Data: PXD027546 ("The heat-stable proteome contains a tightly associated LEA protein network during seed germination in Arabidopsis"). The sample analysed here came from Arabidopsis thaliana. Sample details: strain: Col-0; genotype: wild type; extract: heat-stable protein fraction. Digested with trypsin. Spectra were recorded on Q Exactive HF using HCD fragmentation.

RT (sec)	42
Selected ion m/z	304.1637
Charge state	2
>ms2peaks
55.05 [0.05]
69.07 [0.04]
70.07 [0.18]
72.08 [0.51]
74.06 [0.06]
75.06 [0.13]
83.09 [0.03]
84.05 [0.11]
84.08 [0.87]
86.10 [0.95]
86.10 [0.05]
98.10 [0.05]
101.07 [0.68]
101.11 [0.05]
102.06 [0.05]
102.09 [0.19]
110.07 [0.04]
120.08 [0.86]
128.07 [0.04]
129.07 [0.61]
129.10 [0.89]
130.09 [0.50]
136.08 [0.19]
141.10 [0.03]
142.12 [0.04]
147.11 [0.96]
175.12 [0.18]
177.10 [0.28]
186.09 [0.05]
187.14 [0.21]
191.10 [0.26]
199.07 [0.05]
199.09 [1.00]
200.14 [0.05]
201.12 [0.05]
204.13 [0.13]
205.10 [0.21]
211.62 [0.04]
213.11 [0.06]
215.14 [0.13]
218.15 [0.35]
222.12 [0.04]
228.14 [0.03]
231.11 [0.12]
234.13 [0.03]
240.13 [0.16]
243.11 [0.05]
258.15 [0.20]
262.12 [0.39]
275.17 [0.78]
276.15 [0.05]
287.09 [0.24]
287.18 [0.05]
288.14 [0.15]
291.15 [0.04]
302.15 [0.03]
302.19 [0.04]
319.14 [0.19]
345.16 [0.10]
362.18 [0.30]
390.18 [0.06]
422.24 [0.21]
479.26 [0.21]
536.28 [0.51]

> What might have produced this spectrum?
AGGFGAK (0.99)

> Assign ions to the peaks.
m/z 147.11: y1
m/z 129.10: y1-H2O
m/z 84.08: imm. K-NH3
m/z 120.08: imm. F
m/z 275.17: y3
m/z 101.07: a2
m/z 129.07: b2
m/z 536.28: y6
m/z 130.09: y1-NH3
m/z 262.12: GGF internal
m/z 218.15: y2
m/z 362.18: a5
m/z 177.10: GF-CO internal
m/z 422.24: y4
m/z 479.26: y5
m/z 205.10: GF internal
m/z 258.15: y3-NH3
m/z 319.14: GGFG internal
m/z 240.13: y5²⁺
m/z 390.18: b5
m/z 186.09: b3
m/z 201.12: y2-NH3
m/z 101.11: imm. K
m/z 200.14: y2-H2O
m/z 211.62: y4²⁺

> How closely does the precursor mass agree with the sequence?
The calculated m/z equals 304.1636; accordingly, the error equals +0.5 ppm.

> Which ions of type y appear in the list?
y1, y2, y3, y4, y5 and y6.

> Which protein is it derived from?
Uncharacterized protein (At5g04000, F4KI39), residues 69 to 75; number of other genes with the same peptide: 1.

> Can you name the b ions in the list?
b2, b3 and b5.